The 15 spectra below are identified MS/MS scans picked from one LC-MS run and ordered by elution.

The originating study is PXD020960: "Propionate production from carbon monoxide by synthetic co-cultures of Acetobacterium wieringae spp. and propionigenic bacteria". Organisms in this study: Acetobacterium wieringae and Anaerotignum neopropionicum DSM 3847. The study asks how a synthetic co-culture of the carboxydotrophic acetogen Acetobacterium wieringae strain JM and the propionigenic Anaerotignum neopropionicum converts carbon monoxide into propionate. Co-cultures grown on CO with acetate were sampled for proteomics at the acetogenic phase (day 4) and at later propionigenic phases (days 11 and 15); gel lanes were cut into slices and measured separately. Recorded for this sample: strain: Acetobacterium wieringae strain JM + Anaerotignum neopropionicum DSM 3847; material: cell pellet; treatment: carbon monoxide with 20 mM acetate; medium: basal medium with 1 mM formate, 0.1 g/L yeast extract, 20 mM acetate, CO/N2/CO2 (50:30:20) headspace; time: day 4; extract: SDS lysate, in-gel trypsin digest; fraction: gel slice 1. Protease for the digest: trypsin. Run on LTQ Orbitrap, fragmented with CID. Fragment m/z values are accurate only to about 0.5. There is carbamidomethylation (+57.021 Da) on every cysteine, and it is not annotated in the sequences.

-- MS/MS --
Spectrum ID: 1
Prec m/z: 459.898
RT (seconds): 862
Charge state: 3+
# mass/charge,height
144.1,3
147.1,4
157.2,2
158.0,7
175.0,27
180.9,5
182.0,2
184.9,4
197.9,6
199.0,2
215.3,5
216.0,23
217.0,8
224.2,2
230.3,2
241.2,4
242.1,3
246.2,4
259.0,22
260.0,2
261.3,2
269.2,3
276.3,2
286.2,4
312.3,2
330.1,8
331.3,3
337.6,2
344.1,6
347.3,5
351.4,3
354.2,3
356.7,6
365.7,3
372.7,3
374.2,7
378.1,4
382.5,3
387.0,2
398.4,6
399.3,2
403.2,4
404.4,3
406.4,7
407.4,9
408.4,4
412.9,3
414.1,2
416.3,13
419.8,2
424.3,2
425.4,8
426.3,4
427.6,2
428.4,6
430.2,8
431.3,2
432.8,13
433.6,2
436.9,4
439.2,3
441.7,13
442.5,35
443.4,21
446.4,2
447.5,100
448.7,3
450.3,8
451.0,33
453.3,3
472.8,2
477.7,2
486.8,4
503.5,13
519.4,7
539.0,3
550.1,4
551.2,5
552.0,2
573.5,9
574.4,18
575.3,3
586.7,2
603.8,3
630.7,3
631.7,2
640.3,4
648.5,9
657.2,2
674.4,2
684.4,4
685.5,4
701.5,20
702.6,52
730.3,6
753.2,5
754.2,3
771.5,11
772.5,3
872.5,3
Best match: TKAGDTGVEICAR
Estimated confidence: high
Chemical formula: C55H96N18O21S
Calculated monoisotopic mass: 1376.6718 Da
Protein match: Methylenetetrahydrofolate reductase (yitJ, A0A1F2PCV5)
Neutral mass: 1376.672 Da
Order not shown by the fragments: T1-K2, A3-T6, G7-V8, I10-A12
Marked peaks:
175.0	y_1
230.3	b_2
430.2	b_9++
519.4	y_4
574.4	b_6
575.3	b_6 13C
648.5	y_5

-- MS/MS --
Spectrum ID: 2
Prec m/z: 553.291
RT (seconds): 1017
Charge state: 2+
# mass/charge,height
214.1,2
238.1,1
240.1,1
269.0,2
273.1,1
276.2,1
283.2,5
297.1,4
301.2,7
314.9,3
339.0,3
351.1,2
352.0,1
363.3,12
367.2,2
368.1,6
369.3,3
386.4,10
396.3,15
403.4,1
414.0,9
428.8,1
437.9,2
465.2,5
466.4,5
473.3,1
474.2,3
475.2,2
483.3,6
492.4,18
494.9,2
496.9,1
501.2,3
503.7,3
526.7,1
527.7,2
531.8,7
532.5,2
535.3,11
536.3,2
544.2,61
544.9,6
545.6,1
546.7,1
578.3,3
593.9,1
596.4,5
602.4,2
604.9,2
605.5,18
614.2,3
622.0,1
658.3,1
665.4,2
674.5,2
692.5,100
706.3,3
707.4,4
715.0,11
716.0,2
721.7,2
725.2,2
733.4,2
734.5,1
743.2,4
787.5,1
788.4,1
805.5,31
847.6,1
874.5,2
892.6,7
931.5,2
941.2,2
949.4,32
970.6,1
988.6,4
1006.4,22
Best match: VGGSISIESEK
Estimated confidence: very high
Chemical formula: C46H80N12O19
Calculated monoisotopic mass: 1104.5663 Da
Neutral mass: 1104.567 Da
Order not shown by the fragments: S9-K11
Marked peaks:
214.1	b_3
283.2	b_4-H2O
301.2	b_4
363.3	y_3
386.4	a_5
396.3	b_5-H2O
414.0	b_5
483.3	b_6-H2O
492.4	y_4
501.2	b_6
544.2	precursor-H2O++
596.4	b_7-H2O
605.5	y_5
692.5	y_6
805.5	y_7
892.6	y_8
949.4	y_9
988.6	y_10-H2O
1006.4	y_10

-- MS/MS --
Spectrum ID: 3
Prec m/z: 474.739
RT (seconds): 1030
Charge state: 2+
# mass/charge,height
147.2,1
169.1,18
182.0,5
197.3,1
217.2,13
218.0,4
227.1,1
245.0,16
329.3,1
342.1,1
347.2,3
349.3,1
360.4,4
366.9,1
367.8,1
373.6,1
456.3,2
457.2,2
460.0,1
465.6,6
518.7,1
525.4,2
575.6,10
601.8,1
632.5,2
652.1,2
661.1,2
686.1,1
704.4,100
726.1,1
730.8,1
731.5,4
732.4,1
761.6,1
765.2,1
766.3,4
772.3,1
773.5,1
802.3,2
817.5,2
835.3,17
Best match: IMEDIEAK
Estimated confidence: very high
Chemical formula: C40H69N9O15S
Calculated monoisotopic mass: 947.4634 Da
Protein match: Carbon monoxide dehydrogenase (cooS, A0A5D0WUD3)
Neutral mass: 947.463 Da
Order not shown by the fragments: D4-I5
Marked peaks:
217.2	a_2
245.0	b_2
347.2	y_3
465.6	precursor-H2O++
575.6	y_5
704.4	y_6
731.5	b_6
732.4	b_6 13C
802.3	b_7
835.3	y_7

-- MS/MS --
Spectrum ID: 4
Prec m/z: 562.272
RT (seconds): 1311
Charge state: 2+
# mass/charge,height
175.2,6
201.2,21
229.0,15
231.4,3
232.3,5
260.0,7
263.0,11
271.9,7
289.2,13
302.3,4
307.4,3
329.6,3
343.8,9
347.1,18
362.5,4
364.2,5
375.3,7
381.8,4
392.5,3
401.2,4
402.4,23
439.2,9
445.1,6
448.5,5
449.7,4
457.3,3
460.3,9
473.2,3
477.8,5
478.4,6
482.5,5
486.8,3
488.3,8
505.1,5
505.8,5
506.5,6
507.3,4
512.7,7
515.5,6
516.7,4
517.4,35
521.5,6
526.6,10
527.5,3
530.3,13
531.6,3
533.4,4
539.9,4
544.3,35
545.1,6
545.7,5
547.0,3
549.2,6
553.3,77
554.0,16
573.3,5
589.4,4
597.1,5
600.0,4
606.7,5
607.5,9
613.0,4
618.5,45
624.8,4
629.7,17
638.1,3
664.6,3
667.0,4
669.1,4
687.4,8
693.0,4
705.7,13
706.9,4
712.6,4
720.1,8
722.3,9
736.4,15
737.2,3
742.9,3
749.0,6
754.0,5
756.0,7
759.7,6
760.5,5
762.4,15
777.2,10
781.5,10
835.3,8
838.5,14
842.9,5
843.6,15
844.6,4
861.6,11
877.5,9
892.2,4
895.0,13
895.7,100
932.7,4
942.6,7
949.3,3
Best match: DIGGYTGIDGR
Estimated confidence: very high
Chemical formula: C47H74N14O18
Calculated monoisotopic mass: 1122.5306 Da
Neutral mass: 1122.529 Da
Order not shown by the fragments: D1-I2
Marked peaks:
175.2	y_1
201.2	a_2
229.0	b_2
232.3	y_2
347.1	y_3
460.3	y_4
488.3	b_5-H2O
517.4	y_5
553.3	precursor-H2O++
589.4	b_6-H2O
607.5	b_6
618.5	y_6
781.5	y_7
838.5	y_8
877.5	y_9-H2O
895.7	y_9

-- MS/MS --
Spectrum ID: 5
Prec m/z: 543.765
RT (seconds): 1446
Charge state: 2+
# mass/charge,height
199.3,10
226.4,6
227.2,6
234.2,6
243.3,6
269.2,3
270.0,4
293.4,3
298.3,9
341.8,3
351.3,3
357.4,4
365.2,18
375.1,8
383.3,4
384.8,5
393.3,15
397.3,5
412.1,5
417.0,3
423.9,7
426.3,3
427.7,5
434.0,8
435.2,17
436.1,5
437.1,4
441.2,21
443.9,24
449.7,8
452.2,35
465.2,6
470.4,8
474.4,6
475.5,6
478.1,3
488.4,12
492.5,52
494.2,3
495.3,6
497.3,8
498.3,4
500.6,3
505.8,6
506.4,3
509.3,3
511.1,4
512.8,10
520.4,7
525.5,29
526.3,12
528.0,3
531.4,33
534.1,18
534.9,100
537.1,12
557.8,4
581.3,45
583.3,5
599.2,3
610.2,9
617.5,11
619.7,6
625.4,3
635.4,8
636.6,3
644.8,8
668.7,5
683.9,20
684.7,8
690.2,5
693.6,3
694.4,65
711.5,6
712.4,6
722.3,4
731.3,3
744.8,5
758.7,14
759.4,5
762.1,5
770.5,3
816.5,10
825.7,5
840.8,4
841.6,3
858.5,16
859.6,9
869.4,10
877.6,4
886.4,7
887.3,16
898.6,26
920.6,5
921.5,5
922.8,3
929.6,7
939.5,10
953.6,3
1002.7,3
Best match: STGFLEYNR
Estimated confidence: very high
Chemical formula: C48H71N13O16
Calculated monoisotopic mass: 1085.5142 Da
Neutral mass: 1085.515 Da
Order not shown by the fragments: S1-T2, G3-F4, Y7-R9
Marked peaks:
393.3	b_4
435.2	y_3-NH3
436.1	y_3-NH3 13C
449.7	y_7++
452.2	y_3
488.4	b_5-H2O
506.4	b_5
534.9	precursor-H2O++
581.3	y_4
635.4	b_6
636.6	b_6 13C
694.4	y_5
770.5	a_7
898.6	y_7

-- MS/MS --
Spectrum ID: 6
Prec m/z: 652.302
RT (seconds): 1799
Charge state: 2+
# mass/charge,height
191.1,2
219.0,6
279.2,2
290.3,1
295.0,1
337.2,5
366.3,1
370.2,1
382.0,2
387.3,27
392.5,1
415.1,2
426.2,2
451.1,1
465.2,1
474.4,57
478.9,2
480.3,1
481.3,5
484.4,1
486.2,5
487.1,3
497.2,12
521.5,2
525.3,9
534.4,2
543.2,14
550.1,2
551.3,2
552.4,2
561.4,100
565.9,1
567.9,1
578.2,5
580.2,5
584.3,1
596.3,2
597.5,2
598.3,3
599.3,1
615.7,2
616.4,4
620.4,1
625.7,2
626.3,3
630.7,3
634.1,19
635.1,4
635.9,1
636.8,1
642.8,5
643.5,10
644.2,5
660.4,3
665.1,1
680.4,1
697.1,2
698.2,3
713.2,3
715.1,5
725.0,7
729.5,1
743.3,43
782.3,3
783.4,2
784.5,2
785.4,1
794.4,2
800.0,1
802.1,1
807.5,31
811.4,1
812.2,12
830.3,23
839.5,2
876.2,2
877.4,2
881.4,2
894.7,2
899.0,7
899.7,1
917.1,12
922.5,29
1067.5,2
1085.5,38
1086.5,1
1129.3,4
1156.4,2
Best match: FAYDFVSSPDR
Estimated confidence: very high
Chemical formula: C60H82N14O19
Calculated monoisotopic mass: 1302.5881 Da
Protein match: Formate dehydrogenase subunit alpha (fdhF, A0A1F2PKE7)
Neutral mass: 1302.589 Da
Order not shown by the fragments: F1-A2, P9-R11
Marked peaks:
219.0	b_2
382.0	b_3
387.3	y_3
474.4	y_4
497.2	b_4
543.2	y_9++ or y_5-H2O
561.4	y_5
626.3	b_5-H2O
643.5	precursor-H2O++
644.2	b_5
660.4	y_6
743.3	b_6
807.5	y_7
812.2	b_7-H2O
830.3	b_7
917.1	b_8
922.5	y_8
1067.5	y_9-H2O
1085.5	y_9
1086.5	y_9 13C

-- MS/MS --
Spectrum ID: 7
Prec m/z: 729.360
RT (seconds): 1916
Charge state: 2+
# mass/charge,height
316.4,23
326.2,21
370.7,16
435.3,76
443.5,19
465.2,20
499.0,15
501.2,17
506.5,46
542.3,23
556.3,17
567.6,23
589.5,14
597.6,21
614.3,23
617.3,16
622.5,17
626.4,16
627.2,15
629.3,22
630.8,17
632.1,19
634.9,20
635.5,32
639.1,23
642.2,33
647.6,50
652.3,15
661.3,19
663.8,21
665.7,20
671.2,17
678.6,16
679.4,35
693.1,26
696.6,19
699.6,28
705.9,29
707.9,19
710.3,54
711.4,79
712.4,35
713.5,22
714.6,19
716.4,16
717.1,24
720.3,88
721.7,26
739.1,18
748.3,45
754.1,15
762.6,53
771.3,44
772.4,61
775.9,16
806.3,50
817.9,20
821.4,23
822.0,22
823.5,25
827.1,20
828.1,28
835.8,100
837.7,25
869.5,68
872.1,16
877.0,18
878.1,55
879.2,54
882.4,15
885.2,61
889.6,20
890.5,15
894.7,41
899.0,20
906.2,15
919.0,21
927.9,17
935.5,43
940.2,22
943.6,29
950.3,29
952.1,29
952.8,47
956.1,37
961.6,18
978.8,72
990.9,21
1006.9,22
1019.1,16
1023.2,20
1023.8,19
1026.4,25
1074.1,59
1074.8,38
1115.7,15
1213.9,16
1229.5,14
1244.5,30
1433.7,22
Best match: VNEYGFIEAPYR
Estimated confidence: very high
Chemical formula: C68H96N16O20
Calculated monoisotopic mass: 1456.6987 Da
Protein match: DNA-directed RNA polymerase subunit beta (rpoB, A0A1F2PEM3)
Neutral mass: 1456.705 Da
Order not shown by the fragments: V1-E3, G5-F6, E8-A9, P10-R12
Marked peaks:
326.2	b_3-NH3
435.3	y_3
506.5	y_4 or b_4
635.5	y_5
710.3	b_6
720.3	precursor-H2O++
823.5	b_7
952.8	y_8
1023.8	b_9
1115.7	y_9

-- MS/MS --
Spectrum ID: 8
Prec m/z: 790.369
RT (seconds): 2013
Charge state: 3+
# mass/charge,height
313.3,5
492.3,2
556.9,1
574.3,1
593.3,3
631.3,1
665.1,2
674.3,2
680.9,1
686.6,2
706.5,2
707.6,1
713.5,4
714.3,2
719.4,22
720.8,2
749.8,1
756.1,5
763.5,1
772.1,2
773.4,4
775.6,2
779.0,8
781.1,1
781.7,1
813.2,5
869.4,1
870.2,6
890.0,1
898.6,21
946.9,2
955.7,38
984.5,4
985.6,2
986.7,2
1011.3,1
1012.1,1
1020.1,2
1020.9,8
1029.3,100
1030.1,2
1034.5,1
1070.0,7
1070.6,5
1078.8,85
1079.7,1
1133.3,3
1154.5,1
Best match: NVVFNGNNYSDEWVEEAARR
Estimated confidence: high
Chemical formula: C102H149N31O35
Calculated monoisotopic mass: 2368.0832 Da
Neutral mass: 2368.085 Da
Order not shown by the fragments: N1-V2, Y9-A17, A18-R20
Marked peaks:
719.4	y_18+++
756.1	y_12++
870.2	y_14++
898.6	y_15++
955.7	y_16++
984.5	b_17++
1029.3	y_17++
1078.8	y_18++

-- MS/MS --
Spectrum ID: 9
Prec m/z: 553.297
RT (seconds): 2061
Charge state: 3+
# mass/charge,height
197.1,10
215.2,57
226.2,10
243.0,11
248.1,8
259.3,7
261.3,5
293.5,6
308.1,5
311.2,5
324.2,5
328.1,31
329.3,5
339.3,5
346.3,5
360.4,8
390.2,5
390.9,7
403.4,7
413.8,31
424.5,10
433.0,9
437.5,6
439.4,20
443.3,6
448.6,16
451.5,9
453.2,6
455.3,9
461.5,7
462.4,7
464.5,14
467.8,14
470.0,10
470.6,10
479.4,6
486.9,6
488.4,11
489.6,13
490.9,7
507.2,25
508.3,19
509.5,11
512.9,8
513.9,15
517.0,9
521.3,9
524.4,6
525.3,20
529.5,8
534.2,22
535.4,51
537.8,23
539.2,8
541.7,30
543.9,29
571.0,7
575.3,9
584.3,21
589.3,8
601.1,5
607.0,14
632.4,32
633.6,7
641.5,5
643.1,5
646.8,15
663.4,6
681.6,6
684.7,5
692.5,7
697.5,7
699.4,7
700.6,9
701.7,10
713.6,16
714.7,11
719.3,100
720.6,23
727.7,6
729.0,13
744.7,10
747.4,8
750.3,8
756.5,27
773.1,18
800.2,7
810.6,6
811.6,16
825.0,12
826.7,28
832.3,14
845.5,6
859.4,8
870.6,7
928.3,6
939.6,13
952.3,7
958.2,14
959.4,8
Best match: GKDGLIEILSGDQANK
Estimated confidence: very high
Chemical formula: C70H120N20O26
Calculated monoisotopic mass: 1656.8683 Da
Protein match: Asp23/Gls24 family envelope stress response protein (ACWI_19200, A0A1F2PHB5)
Neutral mass: 1656.869 Da
Order not shown by the fragments: G1-I6, D12-A14
Marked peaks:
261.3	y_2
413.8	b_8++
470.6	b_9++
513.9	b_10++
575.3	y_5
584.3	b_6
632.4	y_6
633.6	y_6 13C
713.6	b_7
719.3	y_7
756.5	b_15++
826.7	b_8
939.6	b_9

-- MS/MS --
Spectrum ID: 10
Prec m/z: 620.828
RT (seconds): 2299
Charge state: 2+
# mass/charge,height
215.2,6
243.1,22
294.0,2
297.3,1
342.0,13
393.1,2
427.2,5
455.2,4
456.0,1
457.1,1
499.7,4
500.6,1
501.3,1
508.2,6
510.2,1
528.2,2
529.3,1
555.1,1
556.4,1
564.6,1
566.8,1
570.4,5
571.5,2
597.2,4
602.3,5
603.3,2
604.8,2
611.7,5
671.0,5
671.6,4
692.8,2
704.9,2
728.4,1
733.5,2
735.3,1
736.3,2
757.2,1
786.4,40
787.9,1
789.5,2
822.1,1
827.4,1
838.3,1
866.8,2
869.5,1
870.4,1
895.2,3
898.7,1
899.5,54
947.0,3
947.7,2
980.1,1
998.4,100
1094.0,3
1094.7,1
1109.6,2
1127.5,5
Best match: IEVIDYDVFK
Estimated confidence: very high
Chemical formula: C59H89N11O18
Calculated monoisotopic mass: 1239.6387 Da
Protein match: Pyruvate:ferredoxin oxidoreductase (nifJ, A0A1F2PLS7)
Neutral mass: 1239.641 Da
Order not shown by the fragments: D7-V8, F9-K10
Marked peaks:
215.2	a_2
243.1	b_2
342.0	b_3
427.2	a_4
455.2	b_4
499.7	y_8++
508.2	y_4
570.4	b_5
571.5	b_5 13C
611.7	precursor-H2O++
786.4	y_6
899.5	y_7
947.7	b_8
998.4	y_8
1109.6	y_9-H2O
1127.5	y_9

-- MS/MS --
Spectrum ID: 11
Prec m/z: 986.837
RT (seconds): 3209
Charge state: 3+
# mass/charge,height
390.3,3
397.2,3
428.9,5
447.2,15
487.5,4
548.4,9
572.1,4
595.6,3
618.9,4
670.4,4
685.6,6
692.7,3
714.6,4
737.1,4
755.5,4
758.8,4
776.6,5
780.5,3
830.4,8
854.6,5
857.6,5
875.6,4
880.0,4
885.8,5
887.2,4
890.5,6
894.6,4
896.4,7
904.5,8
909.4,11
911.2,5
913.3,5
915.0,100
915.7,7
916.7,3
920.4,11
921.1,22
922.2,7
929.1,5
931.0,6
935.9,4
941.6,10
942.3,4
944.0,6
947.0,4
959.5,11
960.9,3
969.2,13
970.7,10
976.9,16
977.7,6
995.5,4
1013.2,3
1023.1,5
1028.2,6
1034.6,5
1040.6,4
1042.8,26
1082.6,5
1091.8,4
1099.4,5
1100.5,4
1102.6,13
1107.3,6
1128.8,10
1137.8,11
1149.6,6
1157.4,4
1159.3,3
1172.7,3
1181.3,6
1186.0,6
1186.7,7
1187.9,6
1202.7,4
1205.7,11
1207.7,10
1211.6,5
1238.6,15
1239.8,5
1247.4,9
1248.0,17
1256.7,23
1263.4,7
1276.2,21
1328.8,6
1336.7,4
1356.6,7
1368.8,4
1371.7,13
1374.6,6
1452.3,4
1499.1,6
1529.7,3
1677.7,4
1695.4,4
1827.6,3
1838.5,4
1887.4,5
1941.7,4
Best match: VVPFELPMGEGEAMNGVVNIVDLTGSQR
Estimated confidence: high
Chemical formula: C128H208N34O42S2
Calculated monoisotopic mass: 2957.4627 Da
Neutral mass: 2957.489 Da
Order not shown by the fragments: V1-L6, P7-G9, E10-A13, M14-V18, N19-I20, S26-R28
Marked peaks:
390.3	y_3
447.2	y_4
548.4	y_5
685.6	b_6
776.6	y_7
875.6	y_8
929.1	b_18++
970.7	b_9
976.9	b_19-H2O++
1042.8	b_20++
1102.6	y_10
1137.8	y_22++
1149.6	b_22++
1248.0	b_24-H2O++
1256.7	b_24++
1276.2	b_25-H2O++
1356.6	b_13
1371.7	y_26-H2O++

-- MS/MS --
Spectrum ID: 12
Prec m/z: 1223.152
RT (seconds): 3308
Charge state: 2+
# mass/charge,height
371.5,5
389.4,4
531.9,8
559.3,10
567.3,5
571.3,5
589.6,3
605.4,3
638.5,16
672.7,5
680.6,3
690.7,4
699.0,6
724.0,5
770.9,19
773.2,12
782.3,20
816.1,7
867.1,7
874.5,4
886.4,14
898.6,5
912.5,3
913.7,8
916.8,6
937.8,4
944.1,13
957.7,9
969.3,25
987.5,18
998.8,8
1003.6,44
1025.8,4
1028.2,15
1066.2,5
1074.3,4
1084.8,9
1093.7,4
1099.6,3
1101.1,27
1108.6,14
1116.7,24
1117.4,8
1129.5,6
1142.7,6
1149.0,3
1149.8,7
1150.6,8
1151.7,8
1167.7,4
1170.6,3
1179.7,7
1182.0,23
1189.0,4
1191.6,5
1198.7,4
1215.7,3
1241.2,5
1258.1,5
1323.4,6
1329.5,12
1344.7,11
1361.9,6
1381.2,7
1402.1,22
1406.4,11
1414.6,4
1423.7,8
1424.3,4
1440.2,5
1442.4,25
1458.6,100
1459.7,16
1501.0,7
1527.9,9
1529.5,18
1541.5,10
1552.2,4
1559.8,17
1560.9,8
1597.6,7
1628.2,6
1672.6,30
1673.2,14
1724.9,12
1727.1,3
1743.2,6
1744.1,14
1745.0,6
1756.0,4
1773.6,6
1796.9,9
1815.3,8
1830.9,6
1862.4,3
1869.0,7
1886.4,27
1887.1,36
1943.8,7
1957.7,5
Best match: AM[Oxidation]LADIAALTGGEVISDELGLELK
Estimated confidence: very high
Chemical formula: C106H181N25O38S
Calculated monoisotopic mass: 2444.2720 Da
Protein match: Chaperonin GroEL (groL, A0A1F2PEH1)
Neutral mass: 2444.289 Da
Order not shown by the fragments: A1-A7, S16-L19, E22-K24
Marked peaks:
389.4	y_3
559.3	y_5
773.2	b_8
886.4	b_9
898.6	y_8-H2O
969.3	b_10-H2O
987.5	b_10
1003.6	y_9
1099.6	y_10-NH3
1116.7	y_10
1198.7	y_11-NH3
1215.7	y_11
1329.5	b_14
1344.7	y_12
1458.6	y_14
1459.7	y_14 13C
1559.8	y_15
1560.9	y_15 13C
1672.6	y_16
1744.1	y_17
1745.0	y_17 13C
1756.0	b_18-H2O
1796.9	y_18-H2O
1869.0	b_19-H2O
1887.1	b_19
1943.8	b_20

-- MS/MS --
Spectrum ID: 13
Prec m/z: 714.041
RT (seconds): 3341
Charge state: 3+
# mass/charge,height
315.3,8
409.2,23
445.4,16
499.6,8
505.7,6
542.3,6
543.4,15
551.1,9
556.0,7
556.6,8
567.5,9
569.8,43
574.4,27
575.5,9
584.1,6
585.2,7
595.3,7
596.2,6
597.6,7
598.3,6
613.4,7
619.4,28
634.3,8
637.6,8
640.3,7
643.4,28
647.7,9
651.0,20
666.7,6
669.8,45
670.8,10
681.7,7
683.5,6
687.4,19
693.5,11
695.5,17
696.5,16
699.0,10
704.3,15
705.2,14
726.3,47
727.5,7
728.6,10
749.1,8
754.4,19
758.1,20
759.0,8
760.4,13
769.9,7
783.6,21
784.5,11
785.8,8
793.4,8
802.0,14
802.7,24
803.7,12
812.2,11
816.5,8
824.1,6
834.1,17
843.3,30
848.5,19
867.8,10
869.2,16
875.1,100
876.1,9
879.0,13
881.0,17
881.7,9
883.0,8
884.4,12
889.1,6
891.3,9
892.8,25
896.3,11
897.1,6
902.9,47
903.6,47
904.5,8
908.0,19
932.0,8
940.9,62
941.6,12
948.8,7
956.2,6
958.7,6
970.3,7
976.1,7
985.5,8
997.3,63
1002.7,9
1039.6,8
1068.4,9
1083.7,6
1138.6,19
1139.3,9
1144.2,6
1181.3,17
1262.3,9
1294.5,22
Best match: LNQPCIPSEVVTDIENALK
Estimated confidence: very high
Chemical formula: C92H154N24O32S
Calculated monoisotopic mass: 2139.0882 Da
Protein match: Multifunctional fusion protein (carB, A0A136WI45)
Neutral mass: 2139.101 Da
Order not shown by the fragments: L1-C5, P7-E9, N16-A17
Marked peaks:
445.4	y_4
569.8	b_10++
574.4	y_5
575.5	y_5 13C
595.3	b_5-H2O
613.4	b_5
619.4	b_11++
669.8	b_12++
687.4	y_6
726.3	b_6
848.5	b_15++
903.6	y_8
904.5	y_8 13C
940.9	b_17++
997.3	b_18++
1002.7	y_9
1039.6	b_9
1083.7	y_10-H2O
1138.6	b_10

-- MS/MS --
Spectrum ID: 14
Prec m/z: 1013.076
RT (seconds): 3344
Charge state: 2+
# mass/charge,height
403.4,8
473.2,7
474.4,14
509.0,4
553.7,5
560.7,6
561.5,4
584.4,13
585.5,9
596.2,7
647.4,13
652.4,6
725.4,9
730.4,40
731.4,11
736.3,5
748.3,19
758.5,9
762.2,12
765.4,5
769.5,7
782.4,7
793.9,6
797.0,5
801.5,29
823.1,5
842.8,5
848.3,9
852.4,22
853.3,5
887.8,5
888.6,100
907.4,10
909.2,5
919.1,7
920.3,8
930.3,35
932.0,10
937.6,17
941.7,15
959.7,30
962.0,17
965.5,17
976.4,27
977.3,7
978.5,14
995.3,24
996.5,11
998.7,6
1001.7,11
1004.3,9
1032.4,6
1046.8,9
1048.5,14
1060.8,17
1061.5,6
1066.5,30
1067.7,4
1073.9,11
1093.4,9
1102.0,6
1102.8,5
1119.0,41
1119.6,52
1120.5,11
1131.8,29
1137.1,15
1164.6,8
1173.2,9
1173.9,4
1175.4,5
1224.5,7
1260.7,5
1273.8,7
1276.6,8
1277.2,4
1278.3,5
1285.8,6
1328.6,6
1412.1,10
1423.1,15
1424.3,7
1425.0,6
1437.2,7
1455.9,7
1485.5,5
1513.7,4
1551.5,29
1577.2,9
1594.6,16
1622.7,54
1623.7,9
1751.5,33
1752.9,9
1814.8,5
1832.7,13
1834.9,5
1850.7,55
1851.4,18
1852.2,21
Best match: NILIDALVLTASAQQAEVR
Estimated confidence: very high
Chemical formula: C88H153N25O29
Calculated monoisotopic mass: 2024.1266 Da
Neutral mass: 2024.137 Da
Order not shown by the fragments: N1-L3, I4-V8, E17-V18
Marked peaks:
403.4	y_3
725.4	a_7
730.4	y_6
731.4	y_6 13C
736.3	b_7-NH3
801.5	y_7
842.8	y_16++
852.4	b_8
853.3	b_8 13C
888.6	y_8
965.5	b_9
1004.3	precursor-H2O++
1048.5	b_10-H2O
1066.5	b_10
1119.6	b_11-H2O
1120.5	b_11-H2O 13C
1224.5	b_12
1551.5	b_15
1622.7	b_16
1623.7	b_16 13C
1850.7	b_18

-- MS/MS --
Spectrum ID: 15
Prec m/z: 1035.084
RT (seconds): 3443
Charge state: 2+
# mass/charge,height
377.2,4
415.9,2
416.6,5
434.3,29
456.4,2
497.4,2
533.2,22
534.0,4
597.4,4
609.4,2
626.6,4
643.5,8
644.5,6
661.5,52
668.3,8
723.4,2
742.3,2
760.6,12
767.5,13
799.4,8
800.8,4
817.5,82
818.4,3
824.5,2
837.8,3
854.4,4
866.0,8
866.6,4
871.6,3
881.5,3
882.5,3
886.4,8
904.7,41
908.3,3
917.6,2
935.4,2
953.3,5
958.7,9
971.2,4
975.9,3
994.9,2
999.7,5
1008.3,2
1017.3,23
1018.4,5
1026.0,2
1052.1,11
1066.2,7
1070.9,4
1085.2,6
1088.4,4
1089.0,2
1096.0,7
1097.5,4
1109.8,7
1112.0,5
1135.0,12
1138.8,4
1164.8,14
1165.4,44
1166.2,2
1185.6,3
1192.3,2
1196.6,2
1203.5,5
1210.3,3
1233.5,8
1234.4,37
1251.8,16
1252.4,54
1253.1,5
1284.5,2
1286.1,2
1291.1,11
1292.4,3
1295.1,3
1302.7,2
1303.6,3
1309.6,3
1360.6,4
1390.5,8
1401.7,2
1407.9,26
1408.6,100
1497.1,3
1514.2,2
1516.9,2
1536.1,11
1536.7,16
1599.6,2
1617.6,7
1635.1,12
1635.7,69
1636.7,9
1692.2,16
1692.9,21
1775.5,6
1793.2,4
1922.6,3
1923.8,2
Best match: VADAVVIVVDALSGVQVGTEK
Estimated confidence: very high
Chemical formula: C91H157N23O31
Calculated monoisotopic mass: 2068.1416 Da
Neutral mass: 2068.153 Da
Order not shown by the fragments: V1-I7, T19-K21
Marked peaks:
377.2	y_3
434.3	y_4
533.2	y_5
534.0	y_5 13C
661.5	y_6
668.3	b_7
742.3	y_7-H2O
767.5	b_8
817.5	y_8
818.4	y_8 13C
886.4	y_9-H2O
904.7	y_9
1017.3	y_10
1018.4	y_10 13C
1026.0	precursor-H2O++
1088.4	y_11
1165.4	b_12
1185.6	y_12-H2O
1203.5	y_12
1234.4	b_13-H2O
1252.4	b_13
1284.5	y_13-H2O
1302.7	y_13
1309.6	b_14
1390.5	b_15-H2O
1401.7	y_14
1408.6	b_15
1536.7	b_16
1635.7	b_17
1636.7	b_17 13C
1692.9	b_18